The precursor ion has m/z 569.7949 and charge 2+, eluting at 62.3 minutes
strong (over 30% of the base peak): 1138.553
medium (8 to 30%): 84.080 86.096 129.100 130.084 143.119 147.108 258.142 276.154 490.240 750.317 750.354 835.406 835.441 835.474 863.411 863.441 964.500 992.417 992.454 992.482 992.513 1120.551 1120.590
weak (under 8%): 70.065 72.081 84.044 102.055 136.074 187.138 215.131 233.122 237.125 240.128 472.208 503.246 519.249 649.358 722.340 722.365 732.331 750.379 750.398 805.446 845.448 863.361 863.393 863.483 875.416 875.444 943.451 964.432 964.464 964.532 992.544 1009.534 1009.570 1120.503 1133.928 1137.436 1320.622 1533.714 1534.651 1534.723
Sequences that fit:
  EGFRPYIEK (confidence 99%)
Modifications: none
Calculated monoisotopic mass: 1137.5819 Da
Precursor error: -5.8 ppm
Intensity explained: 41%
Backbone bonds with an ion: 6 of 8
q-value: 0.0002
Protein match: LSU ribosomal protein L29P (Lreu_1735, A5VMA0)
Organism: Limosilactobacillus reuteri
Precursor neutral mass: 1137.575 Da
Explained peaks: 147.108 = y1, 276.154 = y2, 649.358 = y5, 805.446 = y6, 1009.534 = y8, 490.240 = b4, 750.354 = b6, 863.441 = b7, 992.482 = b8, 129.100 = y1-H2O, 130.084 = y1-NH3, 258.142 = y2-H2O, 992.513 = y8-NH3, 732.331 = b6-H2O, 102.055 = a1, 722.365 = a6, 835.441 = a7, 503.246 = int. PYIE, 70.065 = imm. P, 84.044 = imm. E-H2O, 84.080 = imm. K-NH3, 86.096 = imm. L/I, 136.074 = imm. Y

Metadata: Experimental condition: organism: Lactobacillus reuteri; strain: ATCC 23272; material: cell pellet; time: 60 h growth; medium: MRS broth, anaerobic. The digesting enzyme was trypsin. Acquired on TripleTOF 5600.